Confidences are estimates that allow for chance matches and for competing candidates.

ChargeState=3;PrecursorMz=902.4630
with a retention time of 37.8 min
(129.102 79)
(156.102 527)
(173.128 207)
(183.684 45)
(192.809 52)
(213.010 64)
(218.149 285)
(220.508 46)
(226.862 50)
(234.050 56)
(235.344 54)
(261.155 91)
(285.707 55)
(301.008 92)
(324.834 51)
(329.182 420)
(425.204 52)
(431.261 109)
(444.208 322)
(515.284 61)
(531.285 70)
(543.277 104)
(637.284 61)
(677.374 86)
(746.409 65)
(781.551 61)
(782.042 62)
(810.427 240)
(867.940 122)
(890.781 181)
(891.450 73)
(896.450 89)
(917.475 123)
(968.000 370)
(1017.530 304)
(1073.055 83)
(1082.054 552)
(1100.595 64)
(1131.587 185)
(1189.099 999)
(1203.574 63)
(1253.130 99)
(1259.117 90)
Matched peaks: y2 +NK 261.16 | y4 +GL 431.26 | y10 1100.60 | y12 2+ +PR 677.37 | y14 2+ +EH 810.43 | y15 2+ +D 867.94 | y16 2+ +V 917.48 | y17 2+ +T 968.00 | y18 2+ +V 1017.53 | y19 2+ +E 1082.05 | y20 2+ +V 1131.59 | y21 2+ +D 1189.10 | y22 2+ +Q 1253.13 | b2 +K(+72.02)Q 329.18 | b3 +D 444.21 | b4 +V 543.28 | y1-H2O 129.10 | y19-H2O 2+ 1073.06 | a1 173.13 | a4 515.28 | prec-H2O 3+ 896.45
Call: K(+72.02)QDVEVTVDEHPRPQTTLEGLNK
Estimated probability: 0.90
Lower-ranked matches: none found
Elemental formula: C115H189N33O42
Theoretical neutral mass: 2704.3668 Da
Error: +0.1 ppm
Intensity explained: 69%
Backbone bonds with an ion: 13 of 22
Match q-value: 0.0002
From protein: 3-ketoacyl-CoA thiolase, mitochondrial (LOC113207220, A0A6J1SEL8)
Order not shown by the fragments: E10-H11, P12-R13, P14-E19, G20-L21, N22-K23

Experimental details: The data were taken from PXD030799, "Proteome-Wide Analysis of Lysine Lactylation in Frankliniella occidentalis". The sample is from Frankliniella sp. BIOUG14947-G11. Survey of lysine lactylation across the proteome of the western flower thrips, a vector of plant viruses. Whole thrips proteins were digested and lactylated peptides were enriched with an anti-lactyllysine antibody; there are no experimental groups. The sample: material: whole insect; extract: anti-lactyllysine immunoaffinity enrichment. enzyme=trypsin. Fragmentation was carried out by HCD, with Q Exactive HF as the instrument.